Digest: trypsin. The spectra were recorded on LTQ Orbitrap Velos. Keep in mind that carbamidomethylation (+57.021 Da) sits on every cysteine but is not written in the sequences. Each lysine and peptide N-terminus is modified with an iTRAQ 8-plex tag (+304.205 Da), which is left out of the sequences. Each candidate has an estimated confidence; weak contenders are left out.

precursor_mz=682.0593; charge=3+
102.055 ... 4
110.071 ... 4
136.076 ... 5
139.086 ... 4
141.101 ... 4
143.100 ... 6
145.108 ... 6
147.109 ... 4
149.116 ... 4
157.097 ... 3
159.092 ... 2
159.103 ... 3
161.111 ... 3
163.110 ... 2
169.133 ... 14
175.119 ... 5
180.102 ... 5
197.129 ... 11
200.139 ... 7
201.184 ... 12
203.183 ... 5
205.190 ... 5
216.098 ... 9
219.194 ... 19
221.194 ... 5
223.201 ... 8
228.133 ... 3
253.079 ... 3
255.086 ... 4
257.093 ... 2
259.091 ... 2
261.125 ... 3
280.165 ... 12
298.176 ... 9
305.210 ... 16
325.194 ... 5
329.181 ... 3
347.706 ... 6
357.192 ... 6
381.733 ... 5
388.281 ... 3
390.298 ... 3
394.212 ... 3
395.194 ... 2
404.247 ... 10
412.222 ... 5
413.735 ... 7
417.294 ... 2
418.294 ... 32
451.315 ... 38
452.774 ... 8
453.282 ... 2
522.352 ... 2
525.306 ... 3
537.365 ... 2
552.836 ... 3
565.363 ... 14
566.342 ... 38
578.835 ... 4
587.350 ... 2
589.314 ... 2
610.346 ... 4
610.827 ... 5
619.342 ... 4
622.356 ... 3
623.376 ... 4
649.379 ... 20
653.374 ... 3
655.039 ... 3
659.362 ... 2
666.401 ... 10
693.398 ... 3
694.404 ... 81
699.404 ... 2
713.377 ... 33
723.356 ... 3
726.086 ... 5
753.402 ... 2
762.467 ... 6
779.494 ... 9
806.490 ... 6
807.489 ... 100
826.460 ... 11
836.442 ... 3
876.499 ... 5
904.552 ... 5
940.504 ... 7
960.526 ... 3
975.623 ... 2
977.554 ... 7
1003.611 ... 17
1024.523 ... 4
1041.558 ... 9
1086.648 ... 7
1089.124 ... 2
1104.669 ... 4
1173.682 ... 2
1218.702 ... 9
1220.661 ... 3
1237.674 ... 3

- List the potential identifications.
  LFELPVTNLM(ox)DK
Reliability: secure, 99%

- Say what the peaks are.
  102.055 [E immonium], 169.133 [int. PV-CO], 197.129 [int. PV], 200.139 [int. NL-CO], 216.098 [int. TN], 228.133 [int. NL], 261.125 [int. LM(ox)], 280.165 [int. PVT-H2O], 298.176 [int. PVT], 305.210 [intact tag], 325.194 [y3-CH4SO++], 329.181 [int. TNL], 357.192 [y3++], 381.733 [y4-CH4SO++], 390.298 [a1], 413.735 [y4++], 418.294 [b1], 451.315 [y1], 537.365 [a2], 565.363 [b2], 566.342 [y2], 610.827 [y8-NH3++], 619.342 [y8++], 649.379 [y3-CH4SO], 694.404 [b3], 713.377 [y3], 762.467 [y4-CH4SO], 779.494 [a4], 807.489 [b4], 826.460 [y4], 904.552 [b5], 940.504 [y5], 977.554 [y6-CH4SO], 1003.611 [b6], 1024.523 [y6-NH3], 1041.558 [y6], 1086.648 [b7-H2O], 1104.669 [b7], 1218.702 [b8], 1237.674 [y8]

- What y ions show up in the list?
  y1, y2, y3, y4, y5, y6 and y8.

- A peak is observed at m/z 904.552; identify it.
  m/z 904.552 corresponds to b5, i.e. the first 5 residues (LFELP), charge 1+.

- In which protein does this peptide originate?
  Carbohydrate kinase PfkB domain-containing protein (PTTT1_LOCUS51818, A0A8J9TZ84), residues 277 to 288.